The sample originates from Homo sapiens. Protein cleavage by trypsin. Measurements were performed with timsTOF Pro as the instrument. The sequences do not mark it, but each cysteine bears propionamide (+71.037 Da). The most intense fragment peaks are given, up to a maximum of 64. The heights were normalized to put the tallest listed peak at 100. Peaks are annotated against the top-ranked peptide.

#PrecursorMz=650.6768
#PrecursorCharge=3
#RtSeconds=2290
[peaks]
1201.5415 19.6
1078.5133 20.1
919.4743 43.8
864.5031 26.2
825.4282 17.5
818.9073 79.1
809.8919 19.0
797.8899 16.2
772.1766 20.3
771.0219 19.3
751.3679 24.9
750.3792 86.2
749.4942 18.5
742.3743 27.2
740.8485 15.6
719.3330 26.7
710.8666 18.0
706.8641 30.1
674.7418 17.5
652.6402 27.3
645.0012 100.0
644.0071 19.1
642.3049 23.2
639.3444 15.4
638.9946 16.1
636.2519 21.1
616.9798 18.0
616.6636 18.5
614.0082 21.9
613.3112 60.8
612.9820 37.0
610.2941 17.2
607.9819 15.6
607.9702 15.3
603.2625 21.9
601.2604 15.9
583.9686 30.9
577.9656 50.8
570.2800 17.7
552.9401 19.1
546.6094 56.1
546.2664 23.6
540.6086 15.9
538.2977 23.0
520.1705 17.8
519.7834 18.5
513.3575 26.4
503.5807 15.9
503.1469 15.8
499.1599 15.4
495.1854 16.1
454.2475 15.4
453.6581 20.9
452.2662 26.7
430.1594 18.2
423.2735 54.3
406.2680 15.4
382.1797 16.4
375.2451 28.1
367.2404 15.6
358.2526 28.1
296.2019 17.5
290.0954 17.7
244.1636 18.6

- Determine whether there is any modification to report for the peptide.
  No modification to report.

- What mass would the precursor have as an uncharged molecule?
  Result 1949.009 Da; calc: (m/z − 1.00728) × 3.

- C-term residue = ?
  Lysine, symbol K.

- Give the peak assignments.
  y4 at 513.3575 | y6++ at 375.2451 | y7 at 864.5031 | y8++ at 519.7834 | y11++ at 706.8641 | y12++ at 750.3792 | y13++ at 818.9073 | y14+++ at 583.9686 | y15+++ at 612.9820 | b5 at 538.2977 | b7 at 825.4282 | b10 at 1201.5415 | b10++ at 601.2604 | b12++ at 719.3330 | y13-H2O++ at 809.8919 | b3-H2O at 296.2019 | parent-NH3+++ at 645.0012 | y15+++ isotope at 613.3112

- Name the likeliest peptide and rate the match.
  LSLHSLCSCDVHRPLK
Probability: 0.99
Also possible: none